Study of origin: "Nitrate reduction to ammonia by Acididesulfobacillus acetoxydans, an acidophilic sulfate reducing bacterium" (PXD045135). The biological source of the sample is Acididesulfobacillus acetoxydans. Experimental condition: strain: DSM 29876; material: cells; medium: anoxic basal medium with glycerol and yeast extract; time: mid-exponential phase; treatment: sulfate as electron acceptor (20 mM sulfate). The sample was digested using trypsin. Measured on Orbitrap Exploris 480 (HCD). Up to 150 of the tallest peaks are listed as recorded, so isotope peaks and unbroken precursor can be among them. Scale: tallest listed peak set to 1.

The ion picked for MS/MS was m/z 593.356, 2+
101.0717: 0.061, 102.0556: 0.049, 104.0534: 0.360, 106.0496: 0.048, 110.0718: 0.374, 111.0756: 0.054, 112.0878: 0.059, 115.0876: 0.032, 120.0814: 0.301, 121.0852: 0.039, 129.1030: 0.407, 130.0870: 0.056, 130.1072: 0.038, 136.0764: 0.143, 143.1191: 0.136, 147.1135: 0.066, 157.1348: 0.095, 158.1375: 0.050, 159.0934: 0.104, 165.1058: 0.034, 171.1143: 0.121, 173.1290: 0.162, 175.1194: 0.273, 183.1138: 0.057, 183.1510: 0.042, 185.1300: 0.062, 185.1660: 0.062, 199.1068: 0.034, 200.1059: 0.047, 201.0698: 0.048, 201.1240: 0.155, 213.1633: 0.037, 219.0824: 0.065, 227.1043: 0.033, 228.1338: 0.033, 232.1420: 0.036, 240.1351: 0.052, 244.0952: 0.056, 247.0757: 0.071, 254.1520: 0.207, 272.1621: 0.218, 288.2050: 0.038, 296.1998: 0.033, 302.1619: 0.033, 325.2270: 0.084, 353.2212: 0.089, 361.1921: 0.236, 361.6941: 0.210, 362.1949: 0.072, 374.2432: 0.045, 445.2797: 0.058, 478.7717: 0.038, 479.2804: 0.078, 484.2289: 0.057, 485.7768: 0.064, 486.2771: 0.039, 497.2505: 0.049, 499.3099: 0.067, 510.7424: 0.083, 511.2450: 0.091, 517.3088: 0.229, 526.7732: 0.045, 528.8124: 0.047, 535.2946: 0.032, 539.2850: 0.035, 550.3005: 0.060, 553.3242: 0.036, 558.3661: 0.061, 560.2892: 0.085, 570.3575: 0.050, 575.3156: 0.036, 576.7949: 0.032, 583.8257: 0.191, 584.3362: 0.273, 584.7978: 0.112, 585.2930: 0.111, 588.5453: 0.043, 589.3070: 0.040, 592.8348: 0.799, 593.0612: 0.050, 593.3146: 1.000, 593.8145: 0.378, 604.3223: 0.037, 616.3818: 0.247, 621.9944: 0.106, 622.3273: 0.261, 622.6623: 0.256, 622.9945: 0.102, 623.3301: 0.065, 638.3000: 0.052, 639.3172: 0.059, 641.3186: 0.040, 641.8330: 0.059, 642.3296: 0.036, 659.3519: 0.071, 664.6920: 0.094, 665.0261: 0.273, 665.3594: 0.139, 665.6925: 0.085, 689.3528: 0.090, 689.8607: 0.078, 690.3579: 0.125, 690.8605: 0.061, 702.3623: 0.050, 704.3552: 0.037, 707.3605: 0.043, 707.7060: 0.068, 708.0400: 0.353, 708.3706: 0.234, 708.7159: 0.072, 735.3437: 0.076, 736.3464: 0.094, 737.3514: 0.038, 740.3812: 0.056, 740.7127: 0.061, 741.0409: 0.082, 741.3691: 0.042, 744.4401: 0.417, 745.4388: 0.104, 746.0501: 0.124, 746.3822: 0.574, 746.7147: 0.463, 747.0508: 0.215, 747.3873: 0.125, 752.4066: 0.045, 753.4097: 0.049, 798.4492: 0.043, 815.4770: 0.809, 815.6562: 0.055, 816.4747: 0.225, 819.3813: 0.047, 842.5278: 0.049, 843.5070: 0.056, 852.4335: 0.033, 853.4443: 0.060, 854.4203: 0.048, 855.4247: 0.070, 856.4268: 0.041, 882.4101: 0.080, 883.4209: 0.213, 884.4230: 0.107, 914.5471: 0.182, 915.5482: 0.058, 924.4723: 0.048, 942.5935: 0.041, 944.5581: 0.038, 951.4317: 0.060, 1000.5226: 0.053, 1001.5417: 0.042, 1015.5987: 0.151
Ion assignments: Q immonium 101.0717, R-NH3 immonium 112.0878, a2 143.1191, b2 171.1143, y1 175.1194, b3-H2O 254.1520, b3 272.1621, y2 288.2050, b4-H2O 353.2212, y4 517.3088, y5 616.3818, y6 744.4401, y6 isotope 745.4388, y7-NH3 798.4492, y7 815.4770, y7 isotope 816.4747, y8 914.5471, y8 isotope 915.5482, y9 1015.5987
Assignment: GLTVAQVTQLR (prob. 0.99)
Elemental formula: C51H92N16O16; Explained intensity: 20%; Backbone bonds with an ion: 8 of 10; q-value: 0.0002; Neutral mass: 1184.697 Da; Order taken from the database: G1-L2, T8-Q9